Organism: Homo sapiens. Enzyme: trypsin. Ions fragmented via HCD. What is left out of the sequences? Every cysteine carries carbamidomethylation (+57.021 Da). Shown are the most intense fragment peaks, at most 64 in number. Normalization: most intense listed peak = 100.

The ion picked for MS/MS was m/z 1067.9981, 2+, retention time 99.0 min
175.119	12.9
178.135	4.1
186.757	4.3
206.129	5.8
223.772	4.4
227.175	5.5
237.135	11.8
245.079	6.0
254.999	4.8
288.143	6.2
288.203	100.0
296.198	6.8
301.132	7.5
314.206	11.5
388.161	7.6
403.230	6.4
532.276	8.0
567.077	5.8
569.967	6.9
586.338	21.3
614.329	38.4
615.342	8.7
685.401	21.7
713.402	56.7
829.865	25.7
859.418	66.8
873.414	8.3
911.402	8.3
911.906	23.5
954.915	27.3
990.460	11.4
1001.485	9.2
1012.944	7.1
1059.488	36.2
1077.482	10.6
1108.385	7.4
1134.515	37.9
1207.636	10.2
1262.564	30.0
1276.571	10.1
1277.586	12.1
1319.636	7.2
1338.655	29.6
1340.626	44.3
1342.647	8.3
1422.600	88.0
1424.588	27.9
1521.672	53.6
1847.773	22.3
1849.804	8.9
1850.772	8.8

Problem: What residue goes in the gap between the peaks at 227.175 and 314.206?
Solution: gap=87.031; residue=serine (S); residue mass=87.032

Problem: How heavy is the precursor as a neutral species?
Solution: 2133.982 Da; that is (m/z − 1.00728) times 2.

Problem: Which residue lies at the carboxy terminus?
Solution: R, that is, arginine.

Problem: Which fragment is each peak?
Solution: 175.119 -> y1, 288.203 -> y2, 403.230 -> y3, 532.276 -> y4, 859.418 -> y7, 990.460 -> y8, 1077.482 -> y9, 1134.515 -> y10, 1262.564 -> y11, 1422.600 -> y12, 1521.672 -> y13, 829.865 -> y14^2, 911.402 -> y15^2, 954.915 -> y16^2, 227.175 -> b2, 314.206 -> b3, 614.329 -> b5, 713.402 -> b6, 873.414 -> b7, 1001.485 -> b8, 1276.571 -> b11, 1847.773 -> b16, 296.198 -> b3-18, 586.338 -> a5, 685.401 -> a6, 1059.488 -> parent-17^2, 237.135 -> int(HV), 245.079 -> int(ED), 301.132 -> int(YH), 388.161 -> int(SYH), 1277.586 -> b11 M+1

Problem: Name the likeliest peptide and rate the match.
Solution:
1) LLSYHVCQGSMPTEEDLR | 99%